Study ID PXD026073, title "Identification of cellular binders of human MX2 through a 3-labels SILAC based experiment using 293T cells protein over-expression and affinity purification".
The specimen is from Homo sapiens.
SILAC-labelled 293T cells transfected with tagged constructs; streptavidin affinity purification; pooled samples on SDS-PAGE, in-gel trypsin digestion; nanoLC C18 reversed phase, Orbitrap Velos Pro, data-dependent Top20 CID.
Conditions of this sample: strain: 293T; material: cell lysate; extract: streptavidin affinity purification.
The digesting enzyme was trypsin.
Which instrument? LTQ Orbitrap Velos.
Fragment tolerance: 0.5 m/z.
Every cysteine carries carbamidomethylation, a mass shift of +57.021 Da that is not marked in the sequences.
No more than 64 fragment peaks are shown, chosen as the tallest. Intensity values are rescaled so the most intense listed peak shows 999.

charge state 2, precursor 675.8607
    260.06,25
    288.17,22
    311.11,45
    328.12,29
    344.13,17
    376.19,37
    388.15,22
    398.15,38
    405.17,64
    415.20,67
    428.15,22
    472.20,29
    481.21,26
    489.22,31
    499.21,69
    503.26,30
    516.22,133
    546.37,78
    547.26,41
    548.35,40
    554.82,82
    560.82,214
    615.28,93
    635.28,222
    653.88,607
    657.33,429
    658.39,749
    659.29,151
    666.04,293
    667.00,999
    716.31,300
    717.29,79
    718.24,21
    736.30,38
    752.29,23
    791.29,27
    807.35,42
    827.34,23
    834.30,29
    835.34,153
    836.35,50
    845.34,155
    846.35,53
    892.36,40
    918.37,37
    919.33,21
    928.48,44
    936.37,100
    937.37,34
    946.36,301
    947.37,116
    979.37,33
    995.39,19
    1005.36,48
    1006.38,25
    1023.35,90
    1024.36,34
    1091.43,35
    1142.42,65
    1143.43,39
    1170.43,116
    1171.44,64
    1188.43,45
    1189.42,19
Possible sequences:
#1 GANR(+6)TETVTSFR(+6) | 0.99
PTMs: a heavy SILAC label on R4 and a heavy SILAC label on R12 | Formula: C43[13C]12H91N19O20 | Backbone bonds with an ion: 9 of 11 | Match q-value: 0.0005 | Protein: DNA-dependent protein kinase catalytic subunit (PRKDC, P78527) | Residues whose order the peaks leave open: G1-N3
Peak identities: y2-NH3 at 311.11; y2 at 328.12; b4-NH3 at 388.15; y3-NH3 at 398.15; b4 at 405.17; y3 at 415.20; b5-NH3 at 489.22; y4-NH3 at 499.21; y4 at 516.22; y9^2 at 554.82; y5 at 615.28; b6 at 635.28; precursor-H2O^2 at 667.00; y6 at 716.31; y6 13C at 717.29; b7 at 736.30; a8 at 807.35; y7-H2O at 827.34; b8 at 835.34; b8 13C at 836.35; y7 at 845.34; y7 13C at 846.35; b9-H2O at 918.37; y8-H2O at 928.48; b9 at 936.37; b9 13C at 937.37; y8 at 946.36; y8 13C at 947.37; a10 at 995.39; b10-H2O at 1005.36; b10 at 1023.35; b10 13C at 1024.36; y9-NH3 at 1091.43; b11 at 1170.43; b11 13C at 1171.44